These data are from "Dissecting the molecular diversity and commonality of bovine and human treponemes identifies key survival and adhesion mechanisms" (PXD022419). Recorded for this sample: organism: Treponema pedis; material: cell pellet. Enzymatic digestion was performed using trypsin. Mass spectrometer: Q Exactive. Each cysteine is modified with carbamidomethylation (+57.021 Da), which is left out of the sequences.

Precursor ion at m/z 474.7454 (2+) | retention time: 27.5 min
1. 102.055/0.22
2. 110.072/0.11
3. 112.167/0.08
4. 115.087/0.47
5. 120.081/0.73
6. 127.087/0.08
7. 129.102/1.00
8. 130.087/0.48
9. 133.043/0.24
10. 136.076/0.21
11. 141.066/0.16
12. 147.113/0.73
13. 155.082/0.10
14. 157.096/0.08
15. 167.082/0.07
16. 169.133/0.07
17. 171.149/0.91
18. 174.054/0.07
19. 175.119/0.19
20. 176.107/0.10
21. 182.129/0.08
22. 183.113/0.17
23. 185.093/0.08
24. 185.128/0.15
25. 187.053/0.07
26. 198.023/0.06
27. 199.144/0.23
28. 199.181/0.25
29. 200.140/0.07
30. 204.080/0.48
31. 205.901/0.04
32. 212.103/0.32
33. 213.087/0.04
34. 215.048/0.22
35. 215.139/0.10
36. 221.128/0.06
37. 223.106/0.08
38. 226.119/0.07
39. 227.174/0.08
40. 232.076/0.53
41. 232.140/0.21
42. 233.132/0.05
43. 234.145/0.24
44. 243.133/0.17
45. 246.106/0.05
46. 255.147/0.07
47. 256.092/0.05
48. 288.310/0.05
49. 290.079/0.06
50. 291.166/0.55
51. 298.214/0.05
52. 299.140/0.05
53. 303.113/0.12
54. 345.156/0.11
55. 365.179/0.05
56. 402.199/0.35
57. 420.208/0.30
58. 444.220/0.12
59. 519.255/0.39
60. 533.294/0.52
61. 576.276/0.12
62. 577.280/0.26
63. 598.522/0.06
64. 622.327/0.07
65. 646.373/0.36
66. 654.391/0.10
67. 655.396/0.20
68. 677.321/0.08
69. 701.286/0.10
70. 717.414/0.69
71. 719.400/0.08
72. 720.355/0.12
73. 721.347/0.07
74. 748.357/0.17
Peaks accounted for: 102.055: Imm-E | 129.102: y1-H2O | 130.087: y1-NH3 | 133.043: Imm-C(cam) | 147.113: y1 | 204.080: a2 | 232.076: b2 | 234.145: y2 | 291.166: y3 | 298.214: int(ALL) | 303.113: b3 | 345.156: int(CAL) | 402.199: y4-H2O | 420.208: y4 | 533.294: y5 | 646.373: y6 | 717.414: y7
Rank 1: ACALLEGSK
P(correct): 0.99
Formula: C39H69N11O14S; Matched intensity: 45%; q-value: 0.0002; Order taken from the database: A1-C2